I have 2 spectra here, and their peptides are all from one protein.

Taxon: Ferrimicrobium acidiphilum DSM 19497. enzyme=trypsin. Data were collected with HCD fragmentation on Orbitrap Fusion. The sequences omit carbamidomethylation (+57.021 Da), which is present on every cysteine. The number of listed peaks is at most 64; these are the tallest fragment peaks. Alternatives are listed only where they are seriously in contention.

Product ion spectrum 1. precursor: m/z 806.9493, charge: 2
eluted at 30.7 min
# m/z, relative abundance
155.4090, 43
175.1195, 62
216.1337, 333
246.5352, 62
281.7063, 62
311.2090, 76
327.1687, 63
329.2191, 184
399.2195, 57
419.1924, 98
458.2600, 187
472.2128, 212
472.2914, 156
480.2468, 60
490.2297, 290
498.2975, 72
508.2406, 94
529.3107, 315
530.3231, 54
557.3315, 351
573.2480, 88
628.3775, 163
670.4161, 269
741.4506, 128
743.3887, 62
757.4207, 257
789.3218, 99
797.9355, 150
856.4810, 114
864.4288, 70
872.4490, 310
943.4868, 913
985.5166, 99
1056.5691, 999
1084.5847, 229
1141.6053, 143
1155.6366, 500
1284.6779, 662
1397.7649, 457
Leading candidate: SKIQ(deam)VIADEVGPSLR (0.99)
Interpreted peaks: 175.1195: y1; 472.2914: y4; 529.3107: y5; 628.3775: y6; 757.4207: y7; 872.4490: y8; 943.4868: y9; 1056.5691: y10; 1155.6366: y11; 1284.6779: y12; 1397.7649: y13; 216.1337: b2; 329.2191: b3; 458.2600: b4; 557.3315: b5; 670.4161: b6; 741.4506: b7; 856.4810: b8; 985.5166: b9; 1084.5847: b10; 1141.6053: b11; 311.2090: b3-H2O; 797.9355: parent-H2O 2+

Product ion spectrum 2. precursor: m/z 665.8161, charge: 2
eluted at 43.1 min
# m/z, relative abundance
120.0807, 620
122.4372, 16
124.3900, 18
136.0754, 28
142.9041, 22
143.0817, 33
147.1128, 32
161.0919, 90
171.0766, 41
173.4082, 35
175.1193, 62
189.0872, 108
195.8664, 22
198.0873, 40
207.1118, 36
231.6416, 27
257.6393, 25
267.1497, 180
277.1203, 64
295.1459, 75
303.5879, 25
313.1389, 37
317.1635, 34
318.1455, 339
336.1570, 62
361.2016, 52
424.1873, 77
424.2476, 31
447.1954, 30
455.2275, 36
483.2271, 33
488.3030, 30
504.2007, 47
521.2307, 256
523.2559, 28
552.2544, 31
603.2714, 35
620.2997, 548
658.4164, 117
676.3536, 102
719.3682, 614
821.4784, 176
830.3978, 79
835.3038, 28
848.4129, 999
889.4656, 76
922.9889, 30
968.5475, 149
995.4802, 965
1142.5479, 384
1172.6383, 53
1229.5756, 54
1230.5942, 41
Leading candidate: TSFFEVVCWR (0.99)
Interpreted peaks: 175.1193: y1; 361.2016: y2; 521.2307: y3; 620.2997: y4; 719.3682: y5; 848.4129: y6; 995.4802: y7; 1142.5479: y8; 1229.5756: y9; 189.0872: b2; 336.1570: b3; 483.2271: b4; 504.2007: y3-NH3; 603.2714: y4-NH3; 830.3978: y6-H2O; 171.0766: b2-H2O; 318.1455: b3-H2O; 161.0919: a2; 455.2275: a4; 267.1497: internal FF-CO; 277.1203: internal FE; 295.1459: internal FF; 424.1873: internal FFE; 523.2559: internal FFEV; 120.0807: imm(F)

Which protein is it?
Single-stranded DNA-binding protein (ssb, A0A0D8FW67).

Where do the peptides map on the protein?
TSFFEVVCWR (51-60), SKIQVIADEVGPSLR (96-110).

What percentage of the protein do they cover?
Covered residues: 25/156 (16%).